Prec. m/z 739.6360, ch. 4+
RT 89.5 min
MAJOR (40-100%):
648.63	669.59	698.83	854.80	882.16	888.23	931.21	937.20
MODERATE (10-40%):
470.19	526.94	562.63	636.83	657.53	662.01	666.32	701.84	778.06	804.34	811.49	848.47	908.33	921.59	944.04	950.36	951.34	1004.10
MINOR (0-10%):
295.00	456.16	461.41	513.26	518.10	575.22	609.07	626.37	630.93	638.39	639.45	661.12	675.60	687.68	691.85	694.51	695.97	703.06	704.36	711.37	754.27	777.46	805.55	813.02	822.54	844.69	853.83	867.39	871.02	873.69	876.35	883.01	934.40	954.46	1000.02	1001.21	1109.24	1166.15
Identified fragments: 295.00: y2, 470.19: b8^2, 526.94: b9^2, 562.63: b10^2, 626.37: y5, 636.83: b18^3, 648.63: b12^2, 669.59: b19^3, 701.84: b20^3, 804.34: b15^2, 811.49: b23^3, 888.23: y16^2 or b25^3, 921.59: b8-18, 937.20: y26^3 or b26^3, 950.36: y8, 954.46: b18^2
Match: FIKHINSVLAGDPDVGSRVPINTETFE - firm, 99%
Mods: none
Calculated monoisotopic mass: 2954.5138 Da
Bonds covered: 11 of 26
Measured neutral mass: 2954.515 Da

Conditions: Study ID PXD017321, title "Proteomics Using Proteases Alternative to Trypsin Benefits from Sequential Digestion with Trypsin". The sample was sourced from Schizosaccharomyces pombe OY26. The sample: strain: oy26; material: whole cell lysate; extract: in-gel digest with GluC. Digestion enzyme: Glu-C. The measurements used LTQ Orbitrap Elite as the mass spectrometer and CID for fragmentation. Fragment m/z values are accurate only to about 0.5.